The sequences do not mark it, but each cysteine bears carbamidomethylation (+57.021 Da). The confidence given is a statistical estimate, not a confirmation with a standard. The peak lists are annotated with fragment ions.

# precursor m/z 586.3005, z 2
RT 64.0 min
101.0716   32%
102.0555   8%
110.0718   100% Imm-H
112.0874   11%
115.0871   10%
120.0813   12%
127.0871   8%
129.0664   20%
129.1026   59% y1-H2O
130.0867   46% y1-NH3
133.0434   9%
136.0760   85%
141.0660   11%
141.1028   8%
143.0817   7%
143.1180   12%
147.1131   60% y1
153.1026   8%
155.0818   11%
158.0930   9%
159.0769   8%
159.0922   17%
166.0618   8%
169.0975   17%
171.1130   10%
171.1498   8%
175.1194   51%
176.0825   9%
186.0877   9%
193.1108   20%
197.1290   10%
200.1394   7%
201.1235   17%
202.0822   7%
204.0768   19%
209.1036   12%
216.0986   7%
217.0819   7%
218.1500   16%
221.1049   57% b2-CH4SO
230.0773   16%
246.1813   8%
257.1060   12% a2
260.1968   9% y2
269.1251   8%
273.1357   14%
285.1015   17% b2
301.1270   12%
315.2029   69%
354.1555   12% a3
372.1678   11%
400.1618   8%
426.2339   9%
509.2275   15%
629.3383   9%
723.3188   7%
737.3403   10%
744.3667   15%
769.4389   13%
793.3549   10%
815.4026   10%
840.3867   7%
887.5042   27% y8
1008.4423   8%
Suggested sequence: M[+15.9949]HPMLNTAIK - 90%
Mods: oxidation on M1; Formula: C50H86N14O14S2; Monoisotopic mass: 1170.5889 Da; Intensity explained: 34%; Measured neutral mass: 1170.586 Da
Apparently also in the isolation window: GANDADWQPAK [z=2] - b2 129.0664, y2 218.1500, y3 315.2029, y5 629.3383, y6 744.3667, y7 815.4026

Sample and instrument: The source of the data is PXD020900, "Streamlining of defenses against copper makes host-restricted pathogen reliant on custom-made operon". The biological source of the sample is Bordetella bronchiseptica. Recorded for this sample: material: cells; medium: Stainer-Scholte medium. The proteins were cleaved with trypsin. The instrument was Q Exactive.